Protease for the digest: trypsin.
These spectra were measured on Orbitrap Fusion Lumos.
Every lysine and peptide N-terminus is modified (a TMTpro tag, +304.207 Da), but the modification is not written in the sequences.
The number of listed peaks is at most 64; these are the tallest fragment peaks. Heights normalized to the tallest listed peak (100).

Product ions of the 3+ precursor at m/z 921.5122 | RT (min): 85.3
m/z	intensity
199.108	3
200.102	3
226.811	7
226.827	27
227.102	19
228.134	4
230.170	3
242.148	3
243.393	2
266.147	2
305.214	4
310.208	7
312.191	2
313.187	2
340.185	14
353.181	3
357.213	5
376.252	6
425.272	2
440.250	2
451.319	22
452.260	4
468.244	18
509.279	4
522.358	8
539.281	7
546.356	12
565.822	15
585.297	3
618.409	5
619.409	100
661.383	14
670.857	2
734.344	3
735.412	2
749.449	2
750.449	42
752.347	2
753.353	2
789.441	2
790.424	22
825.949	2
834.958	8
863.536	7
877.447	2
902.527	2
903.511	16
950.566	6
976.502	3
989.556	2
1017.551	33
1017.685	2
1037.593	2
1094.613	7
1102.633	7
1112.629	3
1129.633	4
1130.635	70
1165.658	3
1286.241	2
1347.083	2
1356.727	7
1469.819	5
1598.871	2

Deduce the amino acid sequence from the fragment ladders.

Precursor: m/z 921.5122; charge: 3+; neutral mass: 2761.515 Da.

Starting from water plus a proton (19.018), the y series reads from the C-terminus:
y1 451.319: +432.301 = K(+304.21)
y2 522.358: +71.039 = A
y3 619.409: +97.051 = P
y4 750.449: +131.040 = M
y5 863.536: +113.087 = L/I
y6 950.566: +87.030 = S
y7 1037.593: +87.027 = S
y8 1094.613: +57.020 = G
y9 1165.658: +71.045 = A
From the final y ion to the full peptide (MH+): 1596.86 = a gap, not read here

Reading from the N-terminal end, the b series starts at a proton (1.007):
b1 376.252: +375.245 = A with the terminal +304.21
b3 546.356: +170.104 = a mass that would fit A + V, or G + L/I
b4 661.383: +115.027 = tentatively D
b5 790.424: +129.041 = E
b6 903.511: +113.087 = L/I
b7 1017.551: +114.040 = N
b8 1130.635: +113.084 = L/I
b10 1356.727: +226.092 = a mass that would fit E + P
b11 1469.819: +113.092 = L/I

From b 1469.819, y 1165.658 and the neutral mass: 128.05 = Q

What the steps support is A<170.104><115.027>ELNL<226.092>LQAGSSLMPAK; they leave the rest open. Each L may be isoleucine.

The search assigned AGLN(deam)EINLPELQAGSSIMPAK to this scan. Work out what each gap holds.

- GL: calculated 170.106, observed 170.104
- N(deam): calculated 115.027, observed 115.027
- PE: calculated 226.095, observed 226.092
The peptide's calculated mass is 2761.518 Da.

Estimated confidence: 0.99
What each peak is:
  451.319 y1
  522.358 y2
  619.409 y3
  310.208 y3^2
  750.449 y4
  863.536 y5
  950.566 y6
  1037.593 y7
  1094.613 y8
  1165.658 y9
  376.252 b1
  546.356 b3
  661.383 b4
  790.424 b5
  903.511 b6
  1017.551 b7
  1130.635 b8
  1356.727 b10
  1469.819 b11
  1112.629 b8-H2O
  989.556 a7
  199.108 int(PE-CO)
  200.102 int(QA)
  227.102 int(PE)
  228.134 int(IN)
  242.148 int(LQ)
  313.187 int(LQA)
  340.185 int(LPE)
  468.244 int(PELQ)
  539.281 int(PELQA)
  305.214 cleaved tag